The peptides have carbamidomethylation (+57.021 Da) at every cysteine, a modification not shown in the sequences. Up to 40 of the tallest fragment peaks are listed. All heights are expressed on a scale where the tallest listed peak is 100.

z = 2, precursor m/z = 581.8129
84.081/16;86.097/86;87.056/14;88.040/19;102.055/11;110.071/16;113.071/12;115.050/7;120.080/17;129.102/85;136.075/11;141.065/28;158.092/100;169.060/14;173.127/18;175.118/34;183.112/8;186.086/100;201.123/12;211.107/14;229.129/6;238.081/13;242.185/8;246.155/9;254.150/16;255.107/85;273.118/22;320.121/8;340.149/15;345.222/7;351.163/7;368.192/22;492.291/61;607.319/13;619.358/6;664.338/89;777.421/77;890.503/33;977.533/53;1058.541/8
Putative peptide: NASLLGDFVAR - 99%
Mods: none
Molecular formula: C51H83N15O16
Intensity explained: 77%
Bond coverage: 9 of 10
Protein match: DUF481 domain-containing protein (NITMOv2_0200, A0A0K2G6T4)
Residues: 149-159
Organism: Nitrospira moscoviensis
Labelled peaks: {"158.092": "a2", "186.086": "b2", "664.338": "y6", "86.097": "Imm-L/I", "255.107": "b3-18", "777.421": "y7", "492.291": "y4", "977.533": "y9", "175.118": "y1", "890.503": "y8", "368.192": "b4-18", "273.118": "b3", "88.040": "Imm-D", "173.127": "int. SL-28", "120.080": "Imm-F", "169.060": "b2-17", "87.056": "a1", "607.319": "y5", "201.123": "int. SL", "246.155": "y2", "183.112": "int. SL-18", "320.121": "int. GDF", "345.222": "y3", "229.129": "y2-17"}

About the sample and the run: Derived from Nitrospira moscoviensis. Protein digestion was performed with trypsin. Measured on Q Exactive.